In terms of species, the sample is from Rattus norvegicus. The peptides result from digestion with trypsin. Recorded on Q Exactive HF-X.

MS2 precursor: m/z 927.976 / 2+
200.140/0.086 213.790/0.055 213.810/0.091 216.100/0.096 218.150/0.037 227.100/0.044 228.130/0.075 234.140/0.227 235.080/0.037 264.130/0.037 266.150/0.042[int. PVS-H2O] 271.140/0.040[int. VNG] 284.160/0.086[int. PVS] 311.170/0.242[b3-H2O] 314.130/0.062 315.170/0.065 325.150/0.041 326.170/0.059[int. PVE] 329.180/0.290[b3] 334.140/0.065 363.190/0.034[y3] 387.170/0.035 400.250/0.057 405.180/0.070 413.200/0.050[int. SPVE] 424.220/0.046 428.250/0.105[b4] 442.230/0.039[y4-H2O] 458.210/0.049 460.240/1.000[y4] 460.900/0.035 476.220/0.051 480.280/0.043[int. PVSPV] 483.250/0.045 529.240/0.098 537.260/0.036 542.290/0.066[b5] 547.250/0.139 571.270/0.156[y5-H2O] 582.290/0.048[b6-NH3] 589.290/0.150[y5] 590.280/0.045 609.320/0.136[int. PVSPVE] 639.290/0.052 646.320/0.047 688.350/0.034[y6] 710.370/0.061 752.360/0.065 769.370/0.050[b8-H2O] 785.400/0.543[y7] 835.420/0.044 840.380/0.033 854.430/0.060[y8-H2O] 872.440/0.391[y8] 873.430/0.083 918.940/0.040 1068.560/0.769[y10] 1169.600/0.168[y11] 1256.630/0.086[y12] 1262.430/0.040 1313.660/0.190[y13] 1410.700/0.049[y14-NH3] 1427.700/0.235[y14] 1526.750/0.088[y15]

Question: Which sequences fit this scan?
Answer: LSQVNGSTPVSPVEPESK
Conf.: confident, 99%

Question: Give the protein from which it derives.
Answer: Myb-binding protein 1A (Mybbp1a, O35821), residues 1273 to 1290.

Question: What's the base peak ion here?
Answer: m/z 460.240 is due to y4, that is, the last 4 residues (PESK), charge 1+.